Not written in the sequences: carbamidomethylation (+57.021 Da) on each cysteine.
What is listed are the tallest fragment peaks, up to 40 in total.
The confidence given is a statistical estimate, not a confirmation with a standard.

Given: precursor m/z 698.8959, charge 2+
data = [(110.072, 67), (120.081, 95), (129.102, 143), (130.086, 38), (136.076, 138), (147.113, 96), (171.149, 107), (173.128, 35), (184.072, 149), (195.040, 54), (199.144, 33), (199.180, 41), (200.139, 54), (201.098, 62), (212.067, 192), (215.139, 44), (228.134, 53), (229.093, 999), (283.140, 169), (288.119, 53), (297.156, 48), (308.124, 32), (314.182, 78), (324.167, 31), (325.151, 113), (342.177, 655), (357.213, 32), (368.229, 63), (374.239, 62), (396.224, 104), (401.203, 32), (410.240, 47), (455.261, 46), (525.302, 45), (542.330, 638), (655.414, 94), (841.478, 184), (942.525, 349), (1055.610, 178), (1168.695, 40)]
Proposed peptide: NNLLTGEIPANIK
Probability correct: 99%
Also possible: -
PTMs: none; Explained intensity: 83%; Cleavages seen: 8 of 12; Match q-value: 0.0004; Species: Acetivibrio thermocellus; Order taken from the database: G6-E7, P9-A10, N11-I12
Ions assigned: b2 (229.093) | b3 (342.177) | y5 (542.330) | y9 (942.525) | b2-NH3 (212.067) | y8 (841.478) | y10 (1055.610) | internal PAN (283.140) | y1-H2O (129.102) | b3-NH3 (325.151) | internal IPAN (396.224) | y1 (147.113) | y6 (655.414) | a3 (314.182) | a2 (201.098) | y3 (374.239) | internal NL-CO (200.139) | internal NL (228.134) | internal TGE (288.119) | b4 (455.261) | y5-NH3 (525.302) | internal LT (215.139) | y11 (1168.695) | y1-NH3 (130.086) | internal LTGE (401.203) | y3-NH3 (357.213) | b3-H2O (324.167)

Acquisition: Sample details: organism: SEM1b microbial consortium (Ruminiclostridium thermocellum, Coprothermobacter proteolyticus, Methanothermobacter thermautotrophicus and others); material: cells from culture; medium: spruce cellulose medium; time: 38 h. enzyme=trypsin. MS/MS on Q Exactive, fragmentation by HCD.